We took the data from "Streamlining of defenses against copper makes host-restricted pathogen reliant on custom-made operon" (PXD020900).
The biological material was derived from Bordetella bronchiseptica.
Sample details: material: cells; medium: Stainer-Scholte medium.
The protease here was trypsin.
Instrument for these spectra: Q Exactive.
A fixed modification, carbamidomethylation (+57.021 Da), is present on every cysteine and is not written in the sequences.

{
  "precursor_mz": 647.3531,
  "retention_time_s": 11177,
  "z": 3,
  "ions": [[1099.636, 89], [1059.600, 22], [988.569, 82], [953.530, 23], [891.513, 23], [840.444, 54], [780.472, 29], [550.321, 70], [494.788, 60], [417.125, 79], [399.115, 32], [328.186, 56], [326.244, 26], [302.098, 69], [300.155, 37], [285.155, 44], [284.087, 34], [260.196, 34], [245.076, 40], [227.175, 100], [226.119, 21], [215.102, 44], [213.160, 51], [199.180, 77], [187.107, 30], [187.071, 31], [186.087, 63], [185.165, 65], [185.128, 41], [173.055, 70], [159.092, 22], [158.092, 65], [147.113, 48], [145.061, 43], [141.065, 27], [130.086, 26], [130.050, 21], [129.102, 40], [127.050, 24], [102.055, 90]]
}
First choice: DGEDVIIVPSLKDEAVIK (prob. 90%)
Modified residues: none; Calculated monoisotopic mass: 1939.0514 Da; Precursor mass error: -7.2 ppm; Explained intensity: 44%; Backbone bonds with an ion: 6 of 17; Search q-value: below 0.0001
Fragment ions:
102.06 immonium E
1099.64 y(10)
417.13 b(4)
173.06 b(2)
550.32 y(10)(2+)
302.10 b(3)
328.19 internal DVI
147.11 y(1)
145.06 a(2)
129.10 y(1)-H2O
300.16 internal EAV
260.20 y(2)
284.09 b(3)-H2O
399.12 b(4)-H2O
326.24 internal VII
130.09 y(1)-NH3